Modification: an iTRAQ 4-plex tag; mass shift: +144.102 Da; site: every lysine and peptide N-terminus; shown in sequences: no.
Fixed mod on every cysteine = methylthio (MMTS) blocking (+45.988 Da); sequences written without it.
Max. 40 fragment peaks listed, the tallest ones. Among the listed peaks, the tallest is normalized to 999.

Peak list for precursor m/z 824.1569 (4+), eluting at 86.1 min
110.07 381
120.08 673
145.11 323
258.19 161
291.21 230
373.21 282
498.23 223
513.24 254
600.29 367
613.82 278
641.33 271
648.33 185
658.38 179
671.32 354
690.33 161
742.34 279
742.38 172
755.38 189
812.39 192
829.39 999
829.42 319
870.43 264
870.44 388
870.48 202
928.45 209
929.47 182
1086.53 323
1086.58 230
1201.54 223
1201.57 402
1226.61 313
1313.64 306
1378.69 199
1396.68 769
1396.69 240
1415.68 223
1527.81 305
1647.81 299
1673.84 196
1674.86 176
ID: LDERPDNIESTLFSSLMDGTVSAASSHNR
How sure: high
Explained intensity: 53%
Bonds covered: 13 of 28
Observed mass: 3292.598 Da
Fragment ions: y8 = 829.39; y26++ = 1396.68; b6 = 870.44; y5 = 600.29; y6 = 671.32; y11 = 1086.53; b13-NH3++ = 829.42; b9 = 1226.61; b10 = 1313.64; b2 = 373.21; b9++ = 613.82; b4-NH3 = 641.33; int. DERP = 498.23; y12 = 1201.54; y9 = 928.45; b12-H2O++ = 755.38; b10-H2O++ = 648.33; b13 = 1674.86; b1 = 258.19

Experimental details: Taxonomy: Arabidopsis thaliana. Digestion enzyme: trypsin. Spectrometer: TripleTOF 5600.